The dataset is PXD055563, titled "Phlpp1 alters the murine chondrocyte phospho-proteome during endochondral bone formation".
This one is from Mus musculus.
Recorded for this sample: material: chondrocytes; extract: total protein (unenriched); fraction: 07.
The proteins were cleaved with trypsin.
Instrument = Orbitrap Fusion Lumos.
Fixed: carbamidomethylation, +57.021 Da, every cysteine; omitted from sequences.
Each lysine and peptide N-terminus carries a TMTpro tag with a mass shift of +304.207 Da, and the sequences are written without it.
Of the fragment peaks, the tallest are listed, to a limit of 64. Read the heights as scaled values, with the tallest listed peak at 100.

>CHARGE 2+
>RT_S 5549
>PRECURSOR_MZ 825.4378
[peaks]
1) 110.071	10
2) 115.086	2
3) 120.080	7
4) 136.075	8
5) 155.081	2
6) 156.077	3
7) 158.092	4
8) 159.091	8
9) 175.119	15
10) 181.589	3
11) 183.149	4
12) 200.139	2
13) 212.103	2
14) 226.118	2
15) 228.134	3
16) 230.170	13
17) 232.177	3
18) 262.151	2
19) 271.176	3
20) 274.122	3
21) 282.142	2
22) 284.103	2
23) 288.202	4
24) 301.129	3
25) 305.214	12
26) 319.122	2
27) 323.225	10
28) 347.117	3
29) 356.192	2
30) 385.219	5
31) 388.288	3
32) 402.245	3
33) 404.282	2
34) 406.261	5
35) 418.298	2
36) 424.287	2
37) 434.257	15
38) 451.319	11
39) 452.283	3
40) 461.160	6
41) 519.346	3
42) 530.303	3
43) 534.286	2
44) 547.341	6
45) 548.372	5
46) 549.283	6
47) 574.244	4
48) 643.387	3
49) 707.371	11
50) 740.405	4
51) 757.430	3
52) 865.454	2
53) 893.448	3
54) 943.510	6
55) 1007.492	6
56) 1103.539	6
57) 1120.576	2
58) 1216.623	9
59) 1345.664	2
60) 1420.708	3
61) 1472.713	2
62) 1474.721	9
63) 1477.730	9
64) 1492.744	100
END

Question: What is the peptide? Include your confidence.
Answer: EICWNLQNIR (99%)

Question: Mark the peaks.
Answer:
- 158.092: y1-NH3
- 159.091: W immonium
- 175.119: y1
- 271.176: y2-NH3
- 288.202: y2
- 305.214: intact tag
- 356.192: int(NLQ)
- 385.219: y3-NH3
- 402.245: y3
- 406.261: a1
- 434.257: b1
- 461.160: int(CWN)
- 519.346: a2
- 530.303: y4
- 547.341: b2
- 574.244: int(ICWN)
- 643.387: y5
- 707.371: b3
- 740.405: y6-NH3
- 757.430: y6
- 865.454: a4
- 893.448: b4
- 943.510: y7
- 1007.492: b5
- 1103.539: y8
- 1120.576: b6
- 1216.623: y9

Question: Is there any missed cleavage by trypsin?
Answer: Zero missed sites.

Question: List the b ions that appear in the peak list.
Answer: b1, b2, b3, b4, b5 and b6.

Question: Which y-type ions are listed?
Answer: y1, y2, y3, y4, y5, y6, y7, y8 and y9.